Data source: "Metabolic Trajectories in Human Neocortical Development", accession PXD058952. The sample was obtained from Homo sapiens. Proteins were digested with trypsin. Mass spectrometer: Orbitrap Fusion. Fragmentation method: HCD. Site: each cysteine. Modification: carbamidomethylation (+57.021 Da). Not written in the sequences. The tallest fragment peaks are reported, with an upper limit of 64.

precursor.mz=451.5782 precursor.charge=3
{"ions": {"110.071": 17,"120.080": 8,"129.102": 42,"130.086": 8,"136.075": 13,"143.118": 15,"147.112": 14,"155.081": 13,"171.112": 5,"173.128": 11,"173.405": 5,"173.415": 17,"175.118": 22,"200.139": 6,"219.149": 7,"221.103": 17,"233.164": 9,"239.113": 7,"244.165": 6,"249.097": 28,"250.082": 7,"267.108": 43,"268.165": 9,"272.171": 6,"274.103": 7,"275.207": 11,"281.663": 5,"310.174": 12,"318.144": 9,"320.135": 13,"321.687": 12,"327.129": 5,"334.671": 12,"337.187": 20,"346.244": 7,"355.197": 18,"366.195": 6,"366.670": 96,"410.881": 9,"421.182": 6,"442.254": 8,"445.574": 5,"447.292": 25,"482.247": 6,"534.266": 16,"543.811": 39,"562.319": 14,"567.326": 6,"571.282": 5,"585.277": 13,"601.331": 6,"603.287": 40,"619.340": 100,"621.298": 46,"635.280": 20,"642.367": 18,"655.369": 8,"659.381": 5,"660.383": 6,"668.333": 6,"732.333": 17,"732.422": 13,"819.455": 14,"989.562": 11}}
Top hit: EHPGLSIGDTAKK
Confidence: very high, 99%
Other candidates: none
Mods: none
Formula: C58H97N17O20
Monoisotopic mass: 1351.7096 Da
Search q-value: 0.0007
Species: Homo sapiens
Fragment annotation: y1 = 147.112, y2 = 275.207, y3 = 346.244, y4 = 447.292, y5 = 562.319, y5++ = 281.663, y6 = 619.340, y6++ = 310.174, y7 = 732.422, y8 = 819.455, y10 = 989.562, y11++ = 543.811, b2 = 267.108, b4 = 421.182, b5 = 534.266, b6 = 621.298, y1-H2O = 129.102, y1-NH3 = 130.086, y6-H2O = 601.331, b2-H2O = 249.097, b6-H2O = 603.287, a2 = 239.113, precursor-H2O+++ = 445.574, internal-GL-CO = 143.118, internal-PG = 155.081, internal-GL = 171.112, internal-AK = 200.139, internal-PGL = 268.165, internal-GDT = 274.103, internal-PGLS = 355.197, H immonium = 110.071